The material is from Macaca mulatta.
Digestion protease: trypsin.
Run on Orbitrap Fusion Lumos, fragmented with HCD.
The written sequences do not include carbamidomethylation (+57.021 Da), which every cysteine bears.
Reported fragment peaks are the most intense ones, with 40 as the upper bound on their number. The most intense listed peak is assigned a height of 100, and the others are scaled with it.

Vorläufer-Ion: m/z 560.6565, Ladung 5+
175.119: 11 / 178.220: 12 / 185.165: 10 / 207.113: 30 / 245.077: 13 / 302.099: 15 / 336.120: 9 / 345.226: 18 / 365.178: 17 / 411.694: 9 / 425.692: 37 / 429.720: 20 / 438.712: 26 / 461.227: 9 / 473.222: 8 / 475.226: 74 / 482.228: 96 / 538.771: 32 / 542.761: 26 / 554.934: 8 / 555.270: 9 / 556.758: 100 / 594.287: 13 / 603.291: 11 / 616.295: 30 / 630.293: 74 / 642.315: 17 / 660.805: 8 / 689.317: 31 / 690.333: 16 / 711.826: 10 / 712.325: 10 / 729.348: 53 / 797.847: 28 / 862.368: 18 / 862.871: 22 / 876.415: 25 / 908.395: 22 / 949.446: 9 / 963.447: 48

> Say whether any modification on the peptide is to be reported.
Negative.

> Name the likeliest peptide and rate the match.
NRPANHCVYFYGDEISFSCHGIR [99%]

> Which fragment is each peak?
175.12: y1 | 245.08: int DE | 302.10: int GDE | 336.12: int YGD | 345.23: y3 | 365.18: y6++ | 425.69: b7++ | 438.71: y7++ | 473.22: y8-H2O++ | 475.23: b8++ | 482.23: y8++ | 538.77: y9++ | 556.76: b9++ | 594.29: y10-H2O++ | 603.29: y10++ | 630.29: b10++ | 642.32: y5 | 660.81: y11++ | 689.32: y12++ | 711.83: b11++ | 712.33: y6-NH3 | 729.35: y6 | 797.85: b13++ | 862.37: b14++ | 862.87: b14++ isotope | 876.42: y7 | 949.45: b8 | 963.45: y8

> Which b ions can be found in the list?
b7, b8, b9, b10, b11, b13 and b14.

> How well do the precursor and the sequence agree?
m/z (calc) = 560.6561; error = +0.7 ppm.